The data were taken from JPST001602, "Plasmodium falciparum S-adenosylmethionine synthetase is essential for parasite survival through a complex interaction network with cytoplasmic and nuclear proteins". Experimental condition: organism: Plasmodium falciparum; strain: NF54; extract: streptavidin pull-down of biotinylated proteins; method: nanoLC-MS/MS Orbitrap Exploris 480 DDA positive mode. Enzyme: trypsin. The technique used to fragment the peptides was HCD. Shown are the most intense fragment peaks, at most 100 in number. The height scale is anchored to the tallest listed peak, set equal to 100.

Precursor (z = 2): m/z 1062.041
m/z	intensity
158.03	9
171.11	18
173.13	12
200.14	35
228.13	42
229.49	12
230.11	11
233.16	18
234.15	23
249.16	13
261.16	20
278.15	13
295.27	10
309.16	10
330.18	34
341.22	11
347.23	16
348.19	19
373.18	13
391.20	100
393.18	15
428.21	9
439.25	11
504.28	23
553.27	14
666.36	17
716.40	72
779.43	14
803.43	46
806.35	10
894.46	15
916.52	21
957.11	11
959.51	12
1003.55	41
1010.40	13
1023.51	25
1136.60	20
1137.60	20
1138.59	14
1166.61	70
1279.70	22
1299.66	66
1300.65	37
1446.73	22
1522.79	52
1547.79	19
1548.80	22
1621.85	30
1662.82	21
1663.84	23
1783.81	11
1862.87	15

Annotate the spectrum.
mz,ion
553.27,y4
666.36,y5 +I
779.43,y6 +I
894.46,y7 +D
1023.51,y8 +E
1136.60,y9 +I
1299.66,y10 +Y
1446.73,y11 +F
1547.79,y12 +T
1662.82,y13 +D
261.16,b2 +IF
348.19,b3 +S
330.18,b3-H2O
233.16,a2
341.22,int IIN
391.20,int INY
504.28,int IINY
1137.60,y9 iso1
1548.80,y12 iso1

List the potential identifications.
IFSIDTFYIEDIINYTR
Estimated probability: 99%